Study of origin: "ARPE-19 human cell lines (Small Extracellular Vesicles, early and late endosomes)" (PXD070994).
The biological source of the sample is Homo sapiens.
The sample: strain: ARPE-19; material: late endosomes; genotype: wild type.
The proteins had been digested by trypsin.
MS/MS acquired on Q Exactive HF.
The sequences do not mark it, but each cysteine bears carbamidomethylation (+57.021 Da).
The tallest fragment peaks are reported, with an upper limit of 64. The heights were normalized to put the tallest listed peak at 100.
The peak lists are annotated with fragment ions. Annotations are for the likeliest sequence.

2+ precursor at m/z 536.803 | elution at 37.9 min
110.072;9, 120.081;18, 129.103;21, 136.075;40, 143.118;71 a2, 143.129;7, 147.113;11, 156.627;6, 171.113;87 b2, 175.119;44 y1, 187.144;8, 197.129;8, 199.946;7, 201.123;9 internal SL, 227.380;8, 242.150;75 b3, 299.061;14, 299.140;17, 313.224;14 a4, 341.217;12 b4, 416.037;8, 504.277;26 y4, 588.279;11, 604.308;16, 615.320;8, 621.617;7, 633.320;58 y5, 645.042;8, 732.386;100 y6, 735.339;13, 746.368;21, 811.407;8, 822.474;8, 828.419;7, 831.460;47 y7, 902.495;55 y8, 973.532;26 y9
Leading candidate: VAAVVESLER
Probability: 99%
PTMs: none
Formula: C46H81N13O16
Cleavages seen: 7 of 9
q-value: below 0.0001
Source protein: Probable phospholipid-transporting ATPase IIB (ATP9B, O43861)
Location: 721-730
Species: Homo sapiens
Order not fixed by the main ion series: S7-E9